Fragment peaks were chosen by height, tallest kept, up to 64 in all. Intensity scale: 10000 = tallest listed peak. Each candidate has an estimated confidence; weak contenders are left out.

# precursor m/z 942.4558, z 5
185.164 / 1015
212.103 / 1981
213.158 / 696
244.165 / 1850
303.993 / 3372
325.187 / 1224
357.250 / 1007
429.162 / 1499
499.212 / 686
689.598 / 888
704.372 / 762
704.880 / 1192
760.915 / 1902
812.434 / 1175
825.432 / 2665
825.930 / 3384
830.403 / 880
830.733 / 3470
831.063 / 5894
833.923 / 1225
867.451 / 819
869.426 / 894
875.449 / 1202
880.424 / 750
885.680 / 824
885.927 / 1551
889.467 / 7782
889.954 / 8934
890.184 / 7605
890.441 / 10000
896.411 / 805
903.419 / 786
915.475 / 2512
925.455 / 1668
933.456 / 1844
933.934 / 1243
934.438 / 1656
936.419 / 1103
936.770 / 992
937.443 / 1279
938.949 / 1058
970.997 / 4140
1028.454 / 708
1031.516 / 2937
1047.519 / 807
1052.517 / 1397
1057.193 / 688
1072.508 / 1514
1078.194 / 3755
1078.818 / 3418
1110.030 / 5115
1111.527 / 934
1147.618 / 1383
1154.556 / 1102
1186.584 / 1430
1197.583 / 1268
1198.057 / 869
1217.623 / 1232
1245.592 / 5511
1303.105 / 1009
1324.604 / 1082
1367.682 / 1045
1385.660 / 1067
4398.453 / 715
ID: RIEVEQALAHPYLEQYYDPSDEPVAEAPFKFDMELDDLPK (confidence 0.90)
Mods: none; Elemental formula: C214H315N49O69S; Theoretical neutral mass: 4707.2367 Da; Cleavages seen: 12 of 39; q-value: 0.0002; From protein: Mitogen-activated protein kinase 1 (MAPK1, P46196); Species: Bos taurus; Measured neutral mass: 4707.243 Da
Peak identities: 244.165: y2, 357.250: y3, 429.162: internal PSDE, 704.372: b12^2+, 704.880: b12^2+ 13C, 760.915: b13^2+, 825.432: b14^2+, 825.930: b14^2+ 13C, 830.733: y22^3+, 831.063: y22^3+ 13C, 889.467: b15^2+, 933.456: y16^2+, 970.997: b16^2+, 1031.516: y18^2+, 1052.517: b17^2+, 1110.030: b18^2+, 1147.618: b10, 1245.592: y22^2+, 1303.105: y23^2+

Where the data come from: Organism(s): Bos taurus. The digestion used trypsin. The instrument was Q Exactive HF, and the fragmentation method was HCD.